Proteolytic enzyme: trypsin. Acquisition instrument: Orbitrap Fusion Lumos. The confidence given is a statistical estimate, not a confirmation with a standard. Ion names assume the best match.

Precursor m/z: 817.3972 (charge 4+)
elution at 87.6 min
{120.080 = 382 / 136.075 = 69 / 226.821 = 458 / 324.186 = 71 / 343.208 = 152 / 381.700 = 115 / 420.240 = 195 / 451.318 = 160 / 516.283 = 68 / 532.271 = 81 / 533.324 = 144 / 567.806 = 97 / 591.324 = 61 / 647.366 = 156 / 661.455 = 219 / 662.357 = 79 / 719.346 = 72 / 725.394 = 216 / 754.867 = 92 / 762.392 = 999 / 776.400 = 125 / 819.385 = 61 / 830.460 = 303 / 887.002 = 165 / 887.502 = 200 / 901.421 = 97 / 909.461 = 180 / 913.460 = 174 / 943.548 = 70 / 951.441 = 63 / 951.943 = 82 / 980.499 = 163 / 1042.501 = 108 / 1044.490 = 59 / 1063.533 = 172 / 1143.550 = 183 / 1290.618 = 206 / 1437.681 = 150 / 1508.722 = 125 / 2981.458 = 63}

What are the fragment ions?
343.21 y3; 591.32 y5; 662.36 y6; 776.40 y7; 913.46 y8; 1042.50 y9; 1143.55 y10; 1290.62 y11; 1437.68 y12; 719.35 y12++; 1508.72 y13; 754.87 y13++; 819.39 y14++; 951.44 y16++; 420.24 b1; 533.32 b2; 647.37 b3; 762.39 b4; 909.46 b5; 980.50 b6; 1063.53 b7-H2O; 120.08 F immonium; 136.08 Y immonium; 951.94 y16++ M+1

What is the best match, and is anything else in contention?
[+304.2071]-DLNDFATVNATYEAFFTEHNATFPAR
Probability correct: 0.99

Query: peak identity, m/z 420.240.
The signal at m/z 420.240 corresponds to b1, namely the first residue (D), charge 1+.

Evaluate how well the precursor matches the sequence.
The deviation from the calculated m/z of 817.3983 is -1.3 ppm.

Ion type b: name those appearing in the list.
b1, b2, b3, b4, b5 and b6.